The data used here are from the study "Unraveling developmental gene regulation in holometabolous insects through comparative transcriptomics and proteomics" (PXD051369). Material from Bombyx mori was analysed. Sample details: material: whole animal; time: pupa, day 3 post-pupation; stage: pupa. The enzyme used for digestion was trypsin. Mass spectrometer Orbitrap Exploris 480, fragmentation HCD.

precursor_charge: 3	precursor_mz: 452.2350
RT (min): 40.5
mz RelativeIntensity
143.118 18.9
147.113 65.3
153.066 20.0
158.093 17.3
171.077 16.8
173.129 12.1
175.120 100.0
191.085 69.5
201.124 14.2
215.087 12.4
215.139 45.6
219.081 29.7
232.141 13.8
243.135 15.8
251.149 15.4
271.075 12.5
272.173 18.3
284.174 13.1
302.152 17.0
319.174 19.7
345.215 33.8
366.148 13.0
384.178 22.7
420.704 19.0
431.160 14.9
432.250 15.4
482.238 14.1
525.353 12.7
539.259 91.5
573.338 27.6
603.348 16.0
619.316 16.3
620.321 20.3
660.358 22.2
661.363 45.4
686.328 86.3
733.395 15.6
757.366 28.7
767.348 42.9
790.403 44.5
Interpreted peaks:
y(1): 147.113
y(4): 525.353
b(2): 215.087
b(4): 431.160
Match: [Delta:H(2)C(2)]-MGSEVYHHLKK
Confidence: long shot, 25%